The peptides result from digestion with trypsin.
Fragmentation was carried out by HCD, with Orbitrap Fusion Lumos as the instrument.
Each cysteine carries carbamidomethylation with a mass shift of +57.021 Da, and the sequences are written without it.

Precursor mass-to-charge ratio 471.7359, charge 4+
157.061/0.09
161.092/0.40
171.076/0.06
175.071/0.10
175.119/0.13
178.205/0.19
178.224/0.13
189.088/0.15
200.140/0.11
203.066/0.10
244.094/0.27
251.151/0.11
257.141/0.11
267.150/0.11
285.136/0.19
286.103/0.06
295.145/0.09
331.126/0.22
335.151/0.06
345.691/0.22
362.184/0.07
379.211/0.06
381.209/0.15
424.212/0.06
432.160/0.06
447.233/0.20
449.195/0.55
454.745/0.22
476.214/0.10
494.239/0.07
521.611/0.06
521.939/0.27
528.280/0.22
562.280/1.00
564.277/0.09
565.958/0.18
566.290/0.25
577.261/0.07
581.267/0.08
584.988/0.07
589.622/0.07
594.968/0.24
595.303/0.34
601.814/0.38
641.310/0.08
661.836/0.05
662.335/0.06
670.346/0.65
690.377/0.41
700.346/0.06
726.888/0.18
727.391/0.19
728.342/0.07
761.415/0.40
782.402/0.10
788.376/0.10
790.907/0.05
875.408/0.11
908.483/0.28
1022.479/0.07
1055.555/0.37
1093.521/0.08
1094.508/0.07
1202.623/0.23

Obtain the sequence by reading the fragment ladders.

Converting the precursor at m/z 471.7359 (4+) to neutral mass gives 1882.914 Da.

Beginning at water plus a proton (19.018), read the y ions from the C-terminus:
y1 175.119: +156.101 = R
y2 335.151: +160.032 = C(+57.02)
y3 449.195: +114.044 = N
y4 562.280: +113.085 = L/I
y5 690.377: +128.097 = K
y6 761.415: +71.038 = A
y7 908.483: +147.068 = F
y8 1055.555: +147.072 = F
y9 1202.623: +147.068 = F
Subtract the last y ion from the whole peptide (MH+): 681.30 = a gap that this step does not resolve

Sequence with mass gaps: [gap 681.30]FFFAKLNCR. L = Leu or Ile.

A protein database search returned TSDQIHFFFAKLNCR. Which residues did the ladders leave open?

TSDQIH weighs 681.308, for the gap of 681.30.
Peptide mass: 1882.915 Da (calculated).

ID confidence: 0.99
Fragment assignments:
562.280 → y(4)
670.346 → y(10)^2
449.195 → y(3)
690.377 → y(5)
761.415 → y(6)
161.092 → a(2)
601.814 → y(9)^2
1055.555 → y(8)
595.303 → y(14)^3 13C
908.483 → y(7)
244.094 → int. DQ
566.290 → y(13)^3 13C
594.968 → y(14)^3
1202.623 → y(9)
454.745 → y(7)^2
331.126 → int. SDQ
528.280 → y(8)^2
345.691 → y(5)^2
447.233 → y(10)^3
285.136 → int. HF
727.391 → y(11)^2 13C
565.958 → y(13)^3
726.888 → y(11)^2
189.088 → b(2)
381.209 → y(6)^2
175.119 → y(1)
267.150 → int. FF-28
200.140 → int. AK
251.151 → int. IH
257.141 → int. HF-28
203.066 → int. SD
782.402 → y(12)-17^2
175.071 → int. SD-28
295.145 → int. FF
494.239 → int. DQIH
286.103 → b(3)-18
662.335 → b(11)^2 13C
379.211 → int. QIH
171.076 → b(2)-18
335.151 → y(2)
790.907 → y(12)^2
661.836 → b(11)^2